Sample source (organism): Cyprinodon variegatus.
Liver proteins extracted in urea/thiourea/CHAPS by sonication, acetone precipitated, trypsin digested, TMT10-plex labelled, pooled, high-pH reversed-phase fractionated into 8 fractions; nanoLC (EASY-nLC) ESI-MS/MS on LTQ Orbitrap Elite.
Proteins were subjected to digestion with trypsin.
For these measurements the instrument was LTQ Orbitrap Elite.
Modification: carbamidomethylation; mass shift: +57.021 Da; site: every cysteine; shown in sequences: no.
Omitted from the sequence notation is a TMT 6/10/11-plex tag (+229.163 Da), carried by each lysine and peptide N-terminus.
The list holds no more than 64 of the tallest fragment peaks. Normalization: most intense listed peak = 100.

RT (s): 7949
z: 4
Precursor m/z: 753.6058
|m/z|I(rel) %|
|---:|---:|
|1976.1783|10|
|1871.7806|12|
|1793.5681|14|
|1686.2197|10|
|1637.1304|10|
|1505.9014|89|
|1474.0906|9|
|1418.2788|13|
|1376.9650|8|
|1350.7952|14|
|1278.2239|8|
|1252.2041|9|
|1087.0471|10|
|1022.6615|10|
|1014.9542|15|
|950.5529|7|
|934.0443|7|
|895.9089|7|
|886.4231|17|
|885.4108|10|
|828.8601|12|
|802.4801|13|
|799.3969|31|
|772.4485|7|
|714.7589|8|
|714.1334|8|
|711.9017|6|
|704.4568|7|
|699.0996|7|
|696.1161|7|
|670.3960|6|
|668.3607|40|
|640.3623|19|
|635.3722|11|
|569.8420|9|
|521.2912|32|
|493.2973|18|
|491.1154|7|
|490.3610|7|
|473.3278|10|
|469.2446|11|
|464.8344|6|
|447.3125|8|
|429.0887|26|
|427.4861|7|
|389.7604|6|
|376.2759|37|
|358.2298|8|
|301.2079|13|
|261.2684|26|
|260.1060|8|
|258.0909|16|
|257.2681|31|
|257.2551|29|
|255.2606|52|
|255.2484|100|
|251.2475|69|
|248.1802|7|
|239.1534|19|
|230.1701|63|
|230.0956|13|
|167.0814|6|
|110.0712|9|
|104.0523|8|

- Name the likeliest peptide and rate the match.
  1) AGYFMSPCVLENCRDDMTCVK, probability 0.99

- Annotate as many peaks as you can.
  376.2759  y1 +K
635.3722  y3 +CV
828.8601  y11(2+)
885.4108  y12(2+) +L
1014.9542  y14(2+) +CV
301.2079  b1 +A
358.2298  b2 +G
521.2912  b3 +Y
668.3607  b4 +F
799.3969  b5 +M
886.4231  b6 +S
493.2973  a3
640.3623  a4
104.0523  Imm-M
230.1701  tag ion

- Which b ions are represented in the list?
  b1, b2, b3, b4, b5 and b6.

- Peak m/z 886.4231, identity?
  At m/z 886.4231: b6, corresponding to the first 6 residues (AGYFMS), charge 1+.

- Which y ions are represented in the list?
  y1, y3, y11, y12 and y14.

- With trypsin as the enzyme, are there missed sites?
  After R14; 1 in total.